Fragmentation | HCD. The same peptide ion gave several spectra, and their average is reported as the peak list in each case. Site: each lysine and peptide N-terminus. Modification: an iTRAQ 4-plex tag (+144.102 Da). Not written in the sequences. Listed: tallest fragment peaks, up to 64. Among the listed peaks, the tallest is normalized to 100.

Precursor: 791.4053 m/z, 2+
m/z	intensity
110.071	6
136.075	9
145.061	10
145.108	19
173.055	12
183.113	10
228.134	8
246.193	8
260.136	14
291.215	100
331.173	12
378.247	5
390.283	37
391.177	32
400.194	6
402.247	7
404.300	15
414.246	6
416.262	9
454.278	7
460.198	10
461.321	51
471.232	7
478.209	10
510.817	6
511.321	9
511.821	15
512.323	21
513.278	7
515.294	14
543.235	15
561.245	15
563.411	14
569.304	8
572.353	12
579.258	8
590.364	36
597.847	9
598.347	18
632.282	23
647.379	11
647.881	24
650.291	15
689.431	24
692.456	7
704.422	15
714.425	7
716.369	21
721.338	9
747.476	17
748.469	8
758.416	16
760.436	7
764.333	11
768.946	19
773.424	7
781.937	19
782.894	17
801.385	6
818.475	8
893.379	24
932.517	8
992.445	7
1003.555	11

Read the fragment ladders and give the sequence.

The precursor at m/z 791.4053, charge 2+, has a neutral mass of 1580.796 Da.

y ladder, starting at 19.018 for water plus a proton, read from the C-terminus:
y1 291.215: +272.197 = K(+144.10)
y2 390.283: +99.068 = V
y3 461.321: +71.038 = A
y4 590.364: +129.043 = E
y5 689.431: +99.067 = V
y6 818.475: +129.044 = E
y7 932.517: +114.042 = N
y8 1003.555: +71.038 = A
MH+ minus the last y ion: 578.25 = a gap that this step does not resolve

The b series is read from the N-terminus and starts from a proton (1.007):
b2 391.177: +390.170 = a gap that could be D + M, after taking off the terminal +144.10
b3 478.209: +87.032 = S
b4 579.258: +101.049 = T
b5 650.291: +71.033 = A
b6 764.333: +114.042 = N
b7 893.379: +129.046 = E
b8 992.445: +99.066 = V

So far the sequence reads {390.170}STANEVEAVK, with masses in place of the unread parts.

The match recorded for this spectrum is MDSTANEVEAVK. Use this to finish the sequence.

- (+144.10)-MD: calculated 390.169, observed 390.170
Its calculated mass is 1580.796 Da, and the precursor gives 1580.796.

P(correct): 0.99
Ion assignments:
- 145.108: intact tag
- 291.215: y1
- 390.283: y2
- 391.177: b2
- 460.198: b3-H2O
- 461.321: y3
- 478.209: b3
- 561.245: b4-H2O
- 572.353: y4-H2O
- 579.258: b4
- 590.364: y4
- 632.282: b5-H2O
- 650.291: b5
- 689.431: y5
- 764.333: b6
- 782.894: prec-NH3 2+
- 818.475: y6
- 893.379: b7
- 932.517: y7
- 992.445: b8
- 1003.555: y8